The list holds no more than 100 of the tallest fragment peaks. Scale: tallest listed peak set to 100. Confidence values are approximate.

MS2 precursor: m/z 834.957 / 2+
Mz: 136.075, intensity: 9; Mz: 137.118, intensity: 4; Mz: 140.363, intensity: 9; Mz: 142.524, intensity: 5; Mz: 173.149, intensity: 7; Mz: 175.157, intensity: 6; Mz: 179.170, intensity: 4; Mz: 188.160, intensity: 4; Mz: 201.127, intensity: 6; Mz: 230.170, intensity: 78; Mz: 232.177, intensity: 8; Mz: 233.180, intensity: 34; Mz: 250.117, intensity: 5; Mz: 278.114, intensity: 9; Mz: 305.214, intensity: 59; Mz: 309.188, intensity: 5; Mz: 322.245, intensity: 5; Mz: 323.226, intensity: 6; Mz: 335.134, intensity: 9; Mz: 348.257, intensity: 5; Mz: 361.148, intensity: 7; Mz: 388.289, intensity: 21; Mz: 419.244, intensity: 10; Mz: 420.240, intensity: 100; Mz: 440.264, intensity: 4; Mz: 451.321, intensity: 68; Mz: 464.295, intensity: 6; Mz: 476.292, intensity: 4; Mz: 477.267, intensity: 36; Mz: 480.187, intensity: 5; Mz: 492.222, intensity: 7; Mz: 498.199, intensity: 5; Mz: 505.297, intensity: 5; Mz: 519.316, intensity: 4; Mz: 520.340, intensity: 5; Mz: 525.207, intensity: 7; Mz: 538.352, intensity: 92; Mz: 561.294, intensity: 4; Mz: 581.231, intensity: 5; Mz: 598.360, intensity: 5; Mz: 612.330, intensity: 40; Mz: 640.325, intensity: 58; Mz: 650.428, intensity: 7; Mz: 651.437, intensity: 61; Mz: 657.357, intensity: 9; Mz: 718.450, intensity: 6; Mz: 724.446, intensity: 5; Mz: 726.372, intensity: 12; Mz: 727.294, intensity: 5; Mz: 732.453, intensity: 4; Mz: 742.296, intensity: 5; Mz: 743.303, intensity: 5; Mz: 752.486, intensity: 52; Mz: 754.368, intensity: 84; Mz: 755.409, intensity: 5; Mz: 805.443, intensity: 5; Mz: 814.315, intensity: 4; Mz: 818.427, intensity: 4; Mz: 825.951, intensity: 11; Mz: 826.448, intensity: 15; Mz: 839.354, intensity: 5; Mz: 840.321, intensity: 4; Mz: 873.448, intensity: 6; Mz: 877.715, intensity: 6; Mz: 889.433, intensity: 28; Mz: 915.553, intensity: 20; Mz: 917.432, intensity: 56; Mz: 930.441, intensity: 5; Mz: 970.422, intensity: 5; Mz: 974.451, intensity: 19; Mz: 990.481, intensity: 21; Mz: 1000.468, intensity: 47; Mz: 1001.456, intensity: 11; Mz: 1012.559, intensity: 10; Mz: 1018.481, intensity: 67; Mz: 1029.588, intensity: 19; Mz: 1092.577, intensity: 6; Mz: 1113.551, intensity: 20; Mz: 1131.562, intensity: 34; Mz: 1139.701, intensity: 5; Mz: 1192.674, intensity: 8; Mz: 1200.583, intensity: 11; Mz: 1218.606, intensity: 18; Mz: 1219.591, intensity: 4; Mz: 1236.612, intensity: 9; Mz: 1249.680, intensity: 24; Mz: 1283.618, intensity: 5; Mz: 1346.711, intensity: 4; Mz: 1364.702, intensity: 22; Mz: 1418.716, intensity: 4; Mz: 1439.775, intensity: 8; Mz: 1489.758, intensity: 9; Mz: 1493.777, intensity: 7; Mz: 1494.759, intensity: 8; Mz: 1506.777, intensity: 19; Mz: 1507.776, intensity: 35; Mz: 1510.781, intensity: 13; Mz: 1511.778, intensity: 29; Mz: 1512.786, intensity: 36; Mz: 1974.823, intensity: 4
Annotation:
420.240 → b1
538.352 → y2
754.368 → b4
451.321 → y1
1018.481 → b6
651.437 → y3
305.214 → tag ion
640.325 → b3
917.432 → b5
752.486 → y4
1000.468 → b6-18
612.330 → a3
477.267 → b2
1131.562 → b7
889.433 → a5
1249.680 → y8
990.481 → a6
915.553 → y5
1113.551 → b7-18
1029.588 → y6
1218.606 → b8
826.448 → prec-17(2+)
726.372 → a4
1200.583 → b8-18
825.951 → prec-18(2+)
1001.456 → b6-17
1012.559 → y6-17
278.114 → int YN
136.075 → Imm-Y
335.134 → int GYN
250.117 → int YN-28
520.340 → y2-18
498.199 → int GYNY
Match: [TMTpro]-DGYNYTLSK[TMTpro] [99%]
Modified residues: a TMTpro tag on the N-terminus and a TMTpro tag on K9; Calculated mass: 1667.9016 Da; Matched intensity: 64%; Protein: Protein S100-A11 (S100A11, P31949); Order not shown by the fragments: none

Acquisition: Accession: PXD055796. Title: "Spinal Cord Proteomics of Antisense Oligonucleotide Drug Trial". The biological material was derived from Homo sapiens. Digestion enzyme: trypsin. Data were collected with HCD fragmentation on Orbitrap Astral.